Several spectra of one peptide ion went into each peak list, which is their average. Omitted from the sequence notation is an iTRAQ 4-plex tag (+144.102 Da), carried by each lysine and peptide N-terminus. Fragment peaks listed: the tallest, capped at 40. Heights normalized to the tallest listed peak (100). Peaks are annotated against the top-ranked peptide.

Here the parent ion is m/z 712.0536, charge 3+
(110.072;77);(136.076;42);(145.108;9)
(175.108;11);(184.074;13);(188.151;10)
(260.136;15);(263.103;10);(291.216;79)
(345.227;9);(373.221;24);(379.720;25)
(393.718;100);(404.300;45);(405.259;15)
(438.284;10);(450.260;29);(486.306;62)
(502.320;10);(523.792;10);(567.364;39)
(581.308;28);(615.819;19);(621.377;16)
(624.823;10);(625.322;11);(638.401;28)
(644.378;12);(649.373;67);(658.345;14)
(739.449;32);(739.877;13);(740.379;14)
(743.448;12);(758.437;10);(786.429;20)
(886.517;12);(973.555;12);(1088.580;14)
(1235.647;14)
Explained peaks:
393.718	b5++
291.216	y1+
110.072	imm H
649.373	b4+
486.306	b3+
404.300	y2+
136.076	imm Y
567.364	y3+
739.449	y5+
450.260	b6++
581.308	b8++
638.401	y4+
373.221	b2+
786.429	b5+
615.819	b9-H2O++
621.377	y4-NH3+
260.136	b1+
1088.580	y8+
1235.647	y9+
740.379	b11-H2O++ iso1
739.877	b11-H2O++
973.555	y7+
886.517	y6+
625.322	b9++ iso1
523.792	b7++
263.103	internal FD
624.823	b9++
758.437	a5+
145.108	whole tag
345.227	a2+
Leading candidate: DIIYHLFDSFTAYLK (confidence 99%)
Modifications: only the fixed ones; Molecular formula: C98[13C]6H152N20[15N]2O26; Monoisotopic mass: 2133.1390 Da; Order taken from the database: none

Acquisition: Sample species: Plasmodium falciparum. The fragments were produced by HCD.